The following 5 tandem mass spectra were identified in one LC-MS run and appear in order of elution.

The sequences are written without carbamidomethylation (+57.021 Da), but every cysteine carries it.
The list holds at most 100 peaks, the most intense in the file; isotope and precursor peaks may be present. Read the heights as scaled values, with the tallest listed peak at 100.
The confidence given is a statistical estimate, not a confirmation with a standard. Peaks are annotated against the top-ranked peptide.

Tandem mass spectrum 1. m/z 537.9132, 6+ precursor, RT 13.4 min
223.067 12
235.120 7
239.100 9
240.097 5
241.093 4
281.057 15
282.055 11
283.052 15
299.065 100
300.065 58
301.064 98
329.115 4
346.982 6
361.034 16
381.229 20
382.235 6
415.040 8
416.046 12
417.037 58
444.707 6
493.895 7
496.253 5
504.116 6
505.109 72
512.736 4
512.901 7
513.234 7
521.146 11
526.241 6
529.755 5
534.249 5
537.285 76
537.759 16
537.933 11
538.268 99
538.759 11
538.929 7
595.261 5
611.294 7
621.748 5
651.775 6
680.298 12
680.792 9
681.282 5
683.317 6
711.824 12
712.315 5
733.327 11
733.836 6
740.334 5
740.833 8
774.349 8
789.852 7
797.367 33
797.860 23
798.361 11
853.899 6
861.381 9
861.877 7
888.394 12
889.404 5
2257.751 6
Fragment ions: 381.229 -> y3 +PHK, 496.253 -> y4 +D, 611.294 -> y5 +D, 774.349 -> y6 +Y, 888.394 -> y7 +N, 444.707 -> y7++, 651.775 -> y13++, 680.298 -> y14++ +G, 683.317 -> b15++, 711.824 -> b16++ +G, 740.334 -> b17++ +G, 493.895 -> b17+++, 512.901 -> b18+++ +G, 797.367 -> b19++ +G, 861.381 -> b21++ +AG, 382.235 -> y3 13C, 513.234 -> b18+++ 13C, 740.833 -> b17++ 13C, 861.877 -> b21++ 13C, 889.404 -> y7 13C
Matches: {"LKTDNAGDQHGGGGGGGGGAGAAGGGGGGENYDDPHK": "probable"}
Protein match: Heterogeneous nuclear ribonucleoprotein L (HNRNPL, P14866); Precursor neutral mass: 3221.436 Da

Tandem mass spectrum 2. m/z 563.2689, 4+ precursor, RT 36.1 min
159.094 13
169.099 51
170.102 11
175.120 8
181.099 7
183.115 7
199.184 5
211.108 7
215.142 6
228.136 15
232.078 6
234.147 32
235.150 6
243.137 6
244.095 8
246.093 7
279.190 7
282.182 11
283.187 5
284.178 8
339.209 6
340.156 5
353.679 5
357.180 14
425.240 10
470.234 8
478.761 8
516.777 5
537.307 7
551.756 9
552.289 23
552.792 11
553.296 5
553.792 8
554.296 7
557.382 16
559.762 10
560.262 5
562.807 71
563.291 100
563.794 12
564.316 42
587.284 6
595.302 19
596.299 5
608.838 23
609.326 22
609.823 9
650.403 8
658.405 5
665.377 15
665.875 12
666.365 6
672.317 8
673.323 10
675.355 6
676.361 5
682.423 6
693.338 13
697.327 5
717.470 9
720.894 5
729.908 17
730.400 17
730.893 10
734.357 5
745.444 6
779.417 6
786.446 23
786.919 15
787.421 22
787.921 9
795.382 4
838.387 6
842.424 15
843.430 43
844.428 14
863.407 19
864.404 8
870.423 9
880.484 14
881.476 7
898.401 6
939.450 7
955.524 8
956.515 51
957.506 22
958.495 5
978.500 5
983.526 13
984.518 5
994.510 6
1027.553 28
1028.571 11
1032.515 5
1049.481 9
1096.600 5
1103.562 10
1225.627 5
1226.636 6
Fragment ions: 175.120 -> y1 +R, 181.099 -> y3++ +AD, 595.302 -> y5 +PH, 838.387 -> y7 +DQ, 939.450 -> y8 +T, 551.756 -> y9++ +Y, 587.284 -> b5, 734.357 -> b6 +F, 863.407 -> b7 +E, 1049.481 -> b8 +W, 169.099 -> b2-H2O, 159.094 -> Imm-W, 170.102 -> b2-H2O 13C, 864.404 -> b7 13C
Matches: {"VSREDFEWVYTDQPHADR": "probable"}
Protein match: Sphingolipid delta(4)-desaturase DES1 (DEGS1, O15121); Precursor neutral mass: 2249.046 Da

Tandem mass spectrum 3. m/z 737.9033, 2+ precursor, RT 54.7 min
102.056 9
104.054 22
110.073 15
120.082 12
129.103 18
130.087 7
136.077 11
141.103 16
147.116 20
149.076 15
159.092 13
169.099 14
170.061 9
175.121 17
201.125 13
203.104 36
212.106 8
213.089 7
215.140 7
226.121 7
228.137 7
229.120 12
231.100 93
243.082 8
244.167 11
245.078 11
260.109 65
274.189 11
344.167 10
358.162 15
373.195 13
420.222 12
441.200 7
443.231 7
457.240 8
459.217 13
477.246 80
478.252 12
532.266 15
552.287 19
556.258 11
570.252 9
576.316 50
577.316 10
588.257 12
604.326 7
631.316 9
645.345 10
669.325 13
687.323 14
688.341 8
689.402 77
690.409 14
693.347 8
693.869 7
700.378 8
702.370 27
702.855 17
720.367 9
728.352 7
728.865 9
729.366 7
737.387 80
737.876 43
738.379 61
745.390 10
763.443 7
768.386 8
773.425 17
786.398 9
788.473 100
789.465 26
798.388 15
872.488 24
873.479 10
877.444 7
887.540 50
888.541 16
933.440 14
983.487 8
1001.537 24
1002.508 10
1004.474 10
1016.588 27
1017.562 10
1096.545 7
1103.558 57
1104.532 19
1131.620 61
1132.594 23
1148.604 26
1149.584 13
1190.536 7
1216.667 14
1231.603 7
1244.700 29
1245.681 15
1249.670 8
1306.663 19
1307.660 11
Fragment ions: 175.121 -> y1 +R, 420.222 -> y4 +GST, 477.246 -> y5 +G, 576.316 -> y6 +V, 689.402 -> y7 +L, 788.473 -> y8 +V, 887.540 -> y9 +V, 1016.588 -> y10 +E, 1131.620 -> y11 +D, 1244.700 -> y12 +I, 231.100 -> b2 +TE, 459.217 -> b4 +ID, 588.257 -> b5 +E, 687.323 -> b6 +V, 786.398 -> b7 +V, 213.089 -> b2-H2O, 441.200 -> b4-H2O, 570.252 -> b5-H2O, 768.386 -> b7-H2O, 203.104 -> a2, 201.125 -> internal ID-CO, 229.120 -> internal ID, 245.078 -> internal DE, 358.162 -> internal EID, 102.056 -> Imm-E, 478.252 -> y5 13C, 577.316 -> y6 13C, 690.409 -> y7 13C, 888.541 -> y9 13C
Matches: {"TEIDEVVLVGGSTR": "confident"}
Protein match: Heat shock 70 kDa protein 13 (HSPA13, P48723); Precursor neutral mass: 1473.792 Da

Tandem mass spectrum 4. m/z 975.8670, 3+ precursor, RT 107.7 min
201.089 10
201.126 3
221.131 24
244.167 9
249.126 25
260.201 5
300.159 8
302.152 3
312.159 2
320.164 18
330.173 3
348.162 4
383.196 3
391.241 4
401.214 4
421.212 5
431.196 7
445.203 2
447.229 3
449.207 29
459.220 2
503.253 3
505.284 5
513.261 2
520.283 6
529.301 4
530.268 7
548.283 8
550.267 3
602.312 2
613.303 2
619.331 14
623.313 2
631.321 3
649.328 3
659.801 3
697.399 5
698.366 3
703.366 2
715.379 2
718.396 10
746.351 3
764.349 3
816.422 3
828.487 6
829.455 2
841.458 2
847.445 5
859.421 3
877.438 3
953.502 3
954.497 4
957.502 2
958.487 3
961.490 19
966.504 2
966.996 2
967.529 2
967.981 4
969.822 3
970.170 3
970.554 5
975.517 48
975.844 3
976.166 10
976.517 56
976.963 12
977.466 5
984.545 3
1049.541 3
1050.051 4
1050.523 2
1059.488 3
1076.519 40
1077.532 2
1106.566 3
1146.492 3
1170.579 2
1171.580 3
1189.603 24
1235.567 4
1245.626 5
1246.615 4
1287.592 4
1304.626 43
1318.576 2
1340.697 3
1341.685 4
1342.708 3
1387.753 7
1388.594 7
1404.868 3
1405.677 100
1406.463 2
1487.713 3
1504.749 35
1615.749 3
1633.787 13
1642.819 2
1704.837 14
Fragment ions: 244.167 -> y2 +PK, 953.502 -> y8, 1245.626 -> y10 +YE, 623.313 -> y10++, 1642.819 -> y14, 1049.541 -> y19++, 529.301 -> b5, 715.379 -> b6 +W, 984.545 -> b9 +LGV, 1340.697 -> b13, 1170.579 -> b21++, 1341.685 -> b24++ +KLT, 967.529 -> b9-NH3, 718.396 -> b14-H2O++, 970.170 -> prec-NH3+++, 975.844 -> prec+++, 954.497 -> y8 13C, 1050.051 -> y19++ 13C
Matches: {"KGTELWLGVDALGLNIYEHDDKLTPK": "probable"}
Protein match: Radixin (RDX, P35241); Precursor neutral mass: 2924.579 Da

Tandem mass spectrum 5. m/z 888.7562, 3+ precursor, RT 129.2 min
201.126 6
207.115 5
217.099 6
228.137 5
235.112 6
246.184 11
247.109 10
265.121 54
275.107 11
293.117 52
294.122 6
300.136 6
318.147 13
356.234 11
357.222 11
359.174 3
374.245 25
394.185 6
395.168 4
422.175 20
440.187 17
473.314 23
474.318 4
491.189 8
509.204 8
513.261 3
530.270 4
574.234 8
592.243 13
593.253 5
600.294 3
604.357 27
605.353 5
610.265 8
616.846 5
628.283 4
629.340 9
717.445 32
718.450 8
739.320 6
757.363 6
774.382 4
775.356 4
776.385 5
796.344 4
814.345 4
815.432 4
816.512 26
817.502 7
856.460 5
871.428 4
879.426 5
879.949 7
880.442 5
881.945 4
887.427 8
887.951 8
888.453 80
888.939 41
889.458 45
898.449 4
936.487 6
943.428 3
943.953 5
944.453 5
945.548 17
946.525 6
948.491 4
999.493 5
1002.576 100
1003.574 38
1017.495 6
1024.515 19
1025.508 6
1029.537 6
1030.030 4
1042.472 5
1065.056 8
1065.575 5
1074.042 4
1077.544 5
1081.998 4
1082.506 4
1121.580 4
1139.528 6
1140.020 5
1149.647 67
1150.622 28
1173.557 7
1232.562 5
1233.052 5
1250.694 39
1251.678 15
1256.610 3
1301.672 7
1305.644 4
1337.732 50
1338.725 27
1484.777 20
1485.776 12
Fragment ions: 898.449 -> y7, 999.493 -> y8 +T, 1256.610 -> y10 +EK, 943.953 -> y16++, 1017.495 -> y17++ +F, 1081.998 -> y18++ +E, 1139.528 -> y19++ +D, 1232.562 -> y20++ +W, 201.126 -> b2 +SI, 944.453 -> y16++ 13C, 1082.506 -> y18++ 13C
Matches: {"SIWDEFISDEADEKTYNDALFR": "probable"}
Protein match: Claudin domain-containing protein 1 (CLDND1, Q9NY35); Precursor neutral mass: 2663.247 Da
Looks chimeric with: EYFSTFGEVLMVQVK (2+, m/z 888.96): 246.184 -> y2, 293.117 -> b2, 374.245 -> y3, 440.187 -> b3, 473.314 -> y4, 604.357 -> y5, 717.445 -> y6, 816.512 -> y7, 945.548 -> y8, 1002.576 -> y9, 1149.647 -> y10, 1173.557 -> b10, 1250.694 -> y11, 1337.732 -> y12

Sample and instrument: Sample organism: Homo sapiens. Human proximal tubular HK-2 cells were exposed to sodium oxalate (with sodium selenite also studied) to investigate oxalate-induced injury and ferroptosis by label-free proteomics. These runs hold untreated HK-2 cells and sodium oxalate-treated cells, three replicates each. Sample details: strain: HK-2; material: cells. Cleavage enzyme: trypsin. Run on Q Exactive, fragmented with HCD.